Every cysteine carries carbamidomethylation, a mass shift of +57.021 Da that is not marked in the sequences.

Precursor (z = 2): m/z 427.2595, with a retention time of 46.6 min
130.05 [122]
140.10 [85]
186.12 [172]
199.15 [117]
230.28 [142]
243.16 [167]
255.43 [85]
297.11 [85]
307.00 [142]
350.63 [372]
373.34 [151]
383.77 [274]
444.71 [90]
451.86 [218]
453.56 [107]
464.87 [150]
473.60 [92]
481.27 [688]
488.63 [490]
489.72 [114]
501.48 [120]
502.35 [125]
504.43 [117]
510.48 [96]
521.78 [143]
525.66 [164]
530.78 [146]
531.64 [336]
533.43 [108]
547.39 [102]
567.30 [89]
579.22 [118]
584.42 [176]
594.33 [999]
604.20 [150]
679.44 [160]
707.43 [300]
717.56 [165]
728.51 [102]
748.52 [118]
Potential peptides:
#1 IHTLELK (prob. 0.20)
#2 LHTEILK (prob. 0.20)
#3 LHTEIIK (prob. 0.20)
#4 another sequence or form (prob. 0.40)
Measured neutral mass: 852.504 Da
Peak identities for the leading candidate:
  594.33 b5+
  707.43 b6+
  502.35 y4+
  130.05 y1-NH3+

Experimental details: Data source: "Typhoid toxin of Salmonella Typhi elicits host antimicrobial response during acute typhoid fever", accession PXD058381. Taxonomy: Homo sapiens. Experimental condition: material: blood plasma, immunodepleted of 14 abundant proteins. Proteins were proteolysed with trypsin. How were the spectra acquired? On LTQ Orbitrap Elite, using CID. Fragment m/z values are accurate only to about 0.5.